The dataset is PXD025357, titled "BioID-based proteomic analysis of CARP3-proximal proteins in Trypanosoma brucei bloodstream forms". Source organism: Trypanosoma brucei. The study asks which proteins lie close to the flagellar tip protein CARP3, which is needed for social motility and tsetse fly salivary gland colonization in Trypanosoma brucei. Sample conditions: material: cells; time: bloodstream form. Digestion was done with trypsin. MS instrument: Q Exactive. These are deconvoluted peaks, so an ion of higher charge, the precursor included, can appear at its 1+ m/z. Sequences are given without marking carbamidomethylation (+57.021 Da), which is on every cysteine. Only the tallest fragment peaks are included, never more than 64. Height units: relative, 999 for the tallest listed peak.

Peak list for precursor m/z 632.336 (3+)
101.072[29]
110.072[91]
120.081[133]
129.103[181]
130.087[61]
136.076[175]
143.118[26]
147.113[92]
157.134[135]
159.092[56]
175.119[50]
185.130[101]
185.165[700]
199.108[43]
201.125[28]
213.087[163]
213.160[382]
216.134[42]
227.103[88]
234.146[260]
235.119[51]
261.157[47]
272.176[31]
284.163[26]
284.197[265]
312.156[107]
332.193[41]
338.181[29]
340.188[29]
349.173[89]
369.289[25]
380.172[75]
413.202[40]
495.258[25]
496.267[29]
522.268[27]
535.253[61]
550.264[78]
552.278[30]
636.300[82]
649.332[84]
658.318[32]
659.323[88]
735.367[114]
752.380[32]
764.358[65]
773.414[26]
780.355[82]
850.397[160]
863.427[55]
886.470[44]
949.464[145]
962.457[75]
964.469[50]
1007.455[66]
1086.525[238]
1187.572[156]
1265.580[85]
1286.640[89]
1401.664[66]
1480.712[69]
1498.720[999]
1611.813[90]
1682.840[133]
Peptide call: VIALPDVTHVDVTWDSK, probability 0.99
Monoisotopic mass: 1893.9836 Da
Share of listed intensity explained: 76%
Cleavages seen: 15 of 16
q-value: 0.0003
Precursor neutral mass: 1893.986 Da
Identified fragments: 110.072 -> imm. H | 129.103 -> y1-H2O | 130.087 -> y1-NH3 | 147.113 -> y1 | 157.134 -> internal IA-CO | 159.092 -> imm. W | 185.130 -> internal IA | 185.165 -> a2 | 201.125 -> internal VT | 213.087 -> internal PD | 213.160 -> b2 | 216.134 -> y2-H2O | 234.146 -> y2 | 284.197 -> b3 | 312.156 -> internal PDV | 338.181 -> internal VTH | 349.173 -> y3 | 413.202 -> internal PDVT | 535.253 -> y4 | 550.264 -> internal PDVTH | 636.300 -> y5 | 649.332 -> internal PDVTHV | 735.367 -> y6 | 850.397 -> y7 | 949.464 -> y8 | 1086.525 -> y9 | 1187.572 -> y10 | 1286.640 -> y11 | 1401.664 -> y12 | 1480.712 -> y13-H2O | 1498.720 -> y13 | 1611.813 -> y14 | 1682.840 -> y15